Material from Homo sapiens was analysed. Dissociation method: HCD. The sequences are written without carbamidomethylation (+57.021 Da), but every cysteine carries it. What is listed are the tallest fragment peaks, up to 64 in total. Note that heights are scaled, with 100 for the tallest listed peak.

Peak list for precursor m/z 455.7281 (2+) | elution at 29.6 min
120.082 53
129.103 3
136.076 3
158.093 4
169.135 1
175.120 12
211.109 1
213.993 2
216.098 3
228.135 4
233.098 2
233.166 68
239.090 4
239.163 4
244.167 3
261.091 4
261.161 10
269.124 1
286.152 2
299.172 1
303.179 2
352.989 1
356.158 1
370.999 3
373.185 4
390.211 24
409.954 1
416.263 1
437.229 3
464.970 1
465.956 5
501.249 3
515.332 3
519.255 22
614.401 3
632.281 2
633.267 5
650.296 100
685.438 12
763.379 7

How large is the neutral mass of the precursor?
909.442 Da; that is (m/z − 1.00728) times 2.

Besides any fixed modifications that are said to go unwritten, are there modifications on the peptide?
No modifications to list.

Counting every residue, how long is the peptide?
A total of 7 residues.

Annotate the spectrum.
175.120 = y1 +R; 303.179 = y2 +Q; 390.211 = y3 +S; 519.255 = y4 +E; 650.296 = y5 +M; 763.379 = y6 +I; 261.161 = b2 +FI; 158.093 = y1-NH3; 286.152 = y2-NH3; 373.185 = y3-NH3; 501.249 = y4-H2O; 632.281 = y5-H2O; 633.267 = y5-NH3; 233.166 = a2; 216.098 = internal SQ; 233.098 = internal ME-CO; 261.091 = internal ME; 120.082 = imm F

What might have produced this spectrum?
#1 FIMESQR (0.99)

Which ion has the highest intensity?
At m/z 650.296 the ion is y5, which denotes the last 5 residues (MESQR), charge 1+.